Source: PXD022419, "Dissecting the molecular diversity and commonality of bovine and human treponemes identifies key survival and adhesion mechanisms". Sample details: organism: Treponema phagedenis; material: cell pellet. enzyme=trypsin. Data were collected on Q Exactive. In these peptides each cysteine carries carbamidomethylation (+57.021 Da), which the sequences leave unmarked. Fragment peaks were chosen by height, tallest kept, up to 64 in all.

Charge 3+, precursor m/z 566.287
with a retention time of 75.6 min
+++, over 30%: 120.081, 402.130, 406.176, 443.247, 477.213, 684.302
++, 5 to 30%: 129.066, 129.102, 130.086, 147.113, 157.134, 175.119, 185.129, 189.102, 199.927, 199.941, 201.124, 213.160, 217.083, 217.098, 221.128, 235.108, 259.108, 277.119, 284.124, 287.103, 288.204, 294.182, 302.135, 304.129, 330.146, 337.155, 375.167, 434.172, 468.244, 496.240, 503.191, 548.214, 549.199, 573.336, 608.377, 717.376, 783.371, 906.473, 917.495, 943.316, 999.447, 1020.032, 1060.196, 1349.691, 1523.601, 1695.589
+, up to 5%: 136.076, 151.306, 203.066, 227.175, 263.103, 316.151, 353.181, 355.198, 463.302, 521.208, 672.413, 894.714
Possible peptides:
* ALVDSVLSEVGMSDFK (prob. 0.90)
Modifications: none
Monoisotopic mass: 1695.8389 Da
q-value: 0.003
Order not fixed by the main ion series: A1-L2, V3-L7, S8-E9, G11-M12, S13-D14
Interpreted peaks:
- 120.081: immonium F
- 684.302: y6
- 294.182: y2
- 783.371: y7
- 157.134: a2
- 129.102: y1-18
- 496.240: y4
- 284.124: internal-VDS-18
- 147.113: y1
- 185.129: b2
- 999.447: y9
- 130.086: y1-17
- 302.135: internal-VDS
- 468.244: b5-18
- 375.167: internal-VGMS
- 316.151: internal-SEV